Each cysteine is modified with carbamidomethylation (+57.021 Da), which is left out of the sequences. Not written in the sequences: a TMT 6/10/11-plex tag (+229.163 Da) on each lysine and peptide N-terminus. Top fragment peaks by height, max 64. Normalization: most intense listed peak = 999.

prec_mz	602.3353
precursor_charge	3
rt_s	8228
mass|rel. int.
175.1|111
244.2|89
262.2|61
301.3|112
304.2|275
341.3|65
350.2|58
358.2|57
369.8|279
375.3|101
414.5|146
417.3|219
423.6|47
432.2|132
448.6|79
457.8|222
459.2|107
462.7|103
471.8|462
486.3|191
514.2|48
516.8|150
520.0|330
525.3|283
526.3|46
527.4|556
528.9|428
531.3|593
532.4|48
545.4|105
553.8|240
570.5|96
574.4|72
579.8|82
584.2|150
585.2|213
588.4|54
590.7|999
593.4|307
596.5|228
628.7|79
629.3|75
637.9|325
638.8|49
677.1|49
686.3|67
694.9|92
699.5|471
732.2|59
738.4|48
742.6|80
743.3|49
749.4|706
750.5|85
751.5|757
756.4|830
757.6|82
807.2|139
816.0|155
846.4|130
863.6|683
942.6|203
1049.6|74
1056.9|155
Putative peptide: ALIATGWNFANLER (firm, 99%)
Formula: C80[13C]4H130N21[15N]O22
Calculated mass: 1803.9835 Da
Error: +0.3 ppm
From protein: Alpha/beta-glucosidase agdc (PAPYR_7797, A0ABQ8UG69)
Protein's organism: Paratrimastix pyriformis
Observed mass: 1803.984 Da
Residues the ladder does not order: A4-T5, F9-A10
Peaks accounted for: b6 = 756.4 | b12 2+ = 751.5 | y6 = 749.4 | y7 = 863.6 | y4 = 531.3 | b3 = 527.4 | b5 = 699.5 | b7 2+ = 471.8 | b8 2+ = 528.9 | b8-H2O 2+ = 520.0 | b10 2+ = 637.9 | b9-H2O 2+ = 593.4 | y8 2+ = 525.3 | y2 = 304.2 | y9 2+ = 553.8 | p-H2O 3+ = 596.5 | y3 = 417.3 | b7 = 942.6 | b13 2+ = 816.0 | b2 = 414.5 | b13-H2O 2+ = 807.2 | y7 2+ = 432.2 | b1 = 301.3 | y1 = 175.1 | y6 2+ = 375.3 | a4 = 570.5 | b11 2+ = 694.9 | y6 isotope = 750.5 | b6 isotope = 757.6 | b12-H2O 2+ = 742.6 | y8 = 1049.6 | y4-NH3 = 514.2 | y4 isotope = 532.4 | b6-H2O = 738.4

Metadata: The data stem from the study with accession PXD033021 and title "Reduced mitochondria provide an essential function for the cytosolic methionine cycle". The origin of the sample is Paratrimastix pyriformis. Enzyme: trypsin. The fragmentation method was CID, and the measurements were made on Orbitrap Fusion. The fragment scans are low resolution (about ±0.5 m/z).